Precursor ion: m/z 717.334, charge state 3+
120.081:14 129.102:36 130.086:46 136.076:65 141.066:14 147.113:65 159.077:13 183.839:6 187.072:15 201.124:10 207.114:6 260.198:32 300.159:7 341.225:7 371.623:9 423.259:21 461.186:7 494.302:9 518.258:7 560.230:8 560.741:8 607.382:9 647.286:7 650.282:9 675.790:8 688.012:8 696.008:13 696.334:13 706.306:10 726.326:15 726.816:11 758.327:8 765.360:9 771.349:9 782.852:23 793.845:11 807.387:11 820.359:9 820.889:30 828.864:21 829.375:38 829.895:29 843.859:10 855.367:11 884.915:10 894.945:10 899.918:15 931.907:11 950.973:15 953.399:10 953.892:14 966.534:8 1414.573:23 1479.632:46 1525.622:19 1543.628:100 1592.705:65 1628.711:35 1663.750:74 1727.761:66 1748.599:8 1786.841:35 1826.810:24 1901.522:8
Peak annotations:
129.102,y1-H2O+
130.086,y1-NH3+
136.076,imm. Y
147.113,y1+
159.077,a2+
187.072,b2+
260.198,y2+
300.159,b3+
423.259,y3+
494.302,y4+
607.382,y5+
696.008,parent-CH4SO+++
1414.573,b12+
1525.622,b13-H2O+
1543.628,b13+
1592.705,b14-CH4SO+
1663.750,b15-CH4SO+
1727.761,b15+
1786.841,y15-CH4SO+
1826.810,b16-CH4SO+
Suggested sequence: ADLEM(+15.99)QIESLTEELAYLK with a calcium ion in place of two protons (+37.947 Da) (unlocalised)
ID confidence: 40%

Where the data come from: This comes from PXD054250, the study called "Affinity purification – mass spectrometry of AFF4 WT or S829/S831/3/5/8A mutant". Species: Homo sapiens. Experimental condition: strain: HEK293T; material: cells; treatment: insulin; dose: 100 nM; time: 30 min; extract: anti-FLAG immunoprecipitation. Proteins were subjected to digestion with trypsin. The peptides were measured on Orbitrap Fusion Lumos. The software merged each recognised isotope cluster into one peak at charge 1.